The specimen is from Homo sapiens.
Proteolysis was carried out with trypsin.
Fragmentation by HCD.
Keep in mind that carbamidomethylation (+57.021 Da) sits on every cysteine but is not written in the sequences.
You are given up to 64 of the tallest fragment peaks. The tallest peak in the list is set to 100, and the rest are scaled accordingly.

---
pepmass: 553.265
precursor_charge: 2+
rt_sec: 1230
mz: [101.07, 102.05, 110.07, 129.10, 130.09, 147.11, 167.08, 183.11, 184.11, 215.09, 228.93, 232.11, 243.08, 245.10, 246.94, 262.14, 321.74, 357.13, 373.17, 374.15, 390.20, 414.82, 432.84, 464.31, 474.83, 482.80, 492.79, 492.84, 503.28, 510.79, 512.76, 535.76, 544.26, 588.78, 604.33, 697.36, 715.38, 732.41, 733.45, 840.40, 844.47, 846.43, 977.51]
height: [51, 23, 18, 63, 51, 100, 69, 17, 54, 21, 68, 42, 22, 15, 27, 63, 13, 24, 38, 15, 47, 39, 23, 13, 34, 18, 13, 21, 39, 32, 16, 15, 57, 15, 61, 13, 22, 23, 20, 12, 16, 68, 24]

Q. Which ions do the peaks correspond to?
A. 147.11 (y1 +K), 262.14 (y2 +D), 390.20 (y3 +Q), 503.28 (y4 +L), 604.33 (y5 +T), 846.43 (y7 +NQ), 374.15 (b3 +QMN), 129.10 (y1-H2O), 130.09 (y1-NH3), 373.17 (y3-NH3), 243.08 (b2-NH3), 357.13 (b3-NH3), 101.07 (a1), 232.11 (a2), 544.26 (prec-H2O++)

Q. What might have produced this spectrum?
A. QMNQTLQDK
Probability correct: 90%